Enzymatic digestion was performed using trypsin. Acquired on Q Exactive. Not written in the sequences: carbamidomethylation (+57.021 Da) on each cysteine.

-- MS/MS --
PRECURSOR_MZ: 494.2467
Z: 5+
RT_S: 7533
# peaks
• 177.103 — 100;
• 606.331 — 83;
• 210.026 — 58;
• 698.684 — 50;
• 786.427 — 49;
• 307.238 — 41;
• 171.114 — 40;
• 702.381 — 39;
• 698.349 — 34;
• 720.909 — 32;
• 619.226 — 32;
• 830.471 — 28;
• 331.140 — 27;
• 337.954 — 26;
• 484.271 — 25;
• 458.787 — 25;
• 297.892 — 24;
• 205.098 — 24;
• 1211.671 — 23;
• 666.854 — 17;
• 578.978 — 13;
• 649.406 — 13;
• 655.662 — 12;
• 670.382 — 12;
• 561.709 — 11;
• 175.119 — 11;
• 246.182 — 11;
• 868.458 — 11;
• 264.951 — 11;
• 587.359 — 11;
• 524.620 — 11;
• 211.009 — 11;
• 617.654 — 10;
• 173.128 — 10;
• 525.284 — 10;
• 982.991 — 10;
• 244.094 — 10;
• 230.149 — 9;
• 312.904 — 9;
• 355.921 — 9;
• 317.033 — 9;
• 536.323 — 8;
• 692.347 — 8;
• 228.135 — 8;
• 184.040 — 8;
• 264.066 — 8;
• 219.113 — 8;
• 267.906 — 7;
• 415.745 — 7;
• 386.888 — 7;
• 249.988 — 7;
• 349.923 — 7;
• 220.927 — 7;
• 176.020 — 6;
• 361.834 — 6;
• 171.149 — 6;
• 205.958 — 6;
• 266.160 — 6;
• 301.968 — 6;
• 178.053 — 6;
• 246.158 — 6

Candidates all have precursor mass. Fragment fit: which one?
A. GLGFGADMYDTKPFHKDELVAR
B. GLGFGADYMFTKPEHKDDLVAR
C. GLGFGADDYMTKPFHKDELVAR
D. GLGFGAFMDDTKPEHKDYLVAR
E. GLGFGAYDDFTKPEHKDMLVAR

C, that is, GLGFGADDYMTKPFHKDELVAR.

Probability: 0.99
Explained peaks: 171.11: b2 | 175.12: y1 | 228.14: b3 | 244.09: internal-GAD | 246.16: y2 | 415.75: y7²⁺ | 484.27: y8²⁺ | 524.62: y13³⁺ | 578.98: y14³⁺ | 587.36: y5 | 606.33: y10²⁺ | 655.66: y16³⁺ | 670.38: y11²⁺ | 698.35: y18³⁺ | 698.68: y18³⁺ iso1 | 702.38: y6 | 720.91: y12²⁺ | 786.43: y13²⁺ | 830.47: y7 | 982.99: y16²⁺ | 1211.67: y10